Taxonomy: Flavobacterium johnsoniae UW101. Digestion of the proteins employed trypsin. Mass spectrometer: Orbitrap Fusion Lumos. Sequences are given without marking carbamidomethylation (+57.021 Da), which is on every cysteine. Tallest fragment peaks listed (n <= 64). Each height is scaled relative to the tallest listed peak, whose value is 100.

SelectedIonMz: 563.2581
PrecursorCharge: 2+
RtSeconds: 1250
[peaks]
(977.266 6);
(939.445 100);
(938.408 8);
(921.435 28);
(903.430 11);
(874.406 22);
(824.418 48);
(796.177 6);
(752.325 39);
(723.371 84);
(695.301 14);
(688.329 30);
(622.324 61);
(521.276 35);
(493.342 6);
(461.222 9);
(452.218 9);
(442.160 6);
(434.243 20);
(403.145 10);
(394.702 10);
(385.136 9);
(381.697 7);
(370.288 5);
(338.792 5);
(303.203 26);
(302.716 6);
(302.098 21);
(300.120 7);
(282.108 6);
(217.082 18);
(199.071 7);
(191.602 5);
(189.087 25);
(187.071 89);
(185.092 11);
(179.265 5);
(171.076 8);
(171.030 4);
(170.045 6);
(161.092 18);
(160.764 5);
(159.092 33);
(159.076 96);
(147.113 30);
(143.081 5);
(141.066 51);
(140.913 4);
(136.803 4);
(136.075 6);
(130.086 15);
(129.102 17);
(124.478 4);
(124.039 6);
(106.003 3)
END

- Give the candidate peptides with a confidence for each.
  GEDTTTSMGVK
Probability: 99%
Not ruled out: none close

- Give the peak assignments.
  y1	147.113
y3	303.203
y4	434.243
y5	521.276
y6	622.324
y7	723.371
y8	824.418
y9	939.445
b2	187.071
b3	302.098
b4	403.145
y1-H2O	129.102
y1-NH3	130.086
y9-H2O	921.435
y9-H2O++	461.222
b4-H2O	385.136
a2	159.076
internal TS-CO	161.092
internal TS-H2O	171.076
internal TS	189.087
internal DT-H2O	199.071
internal DT	217.082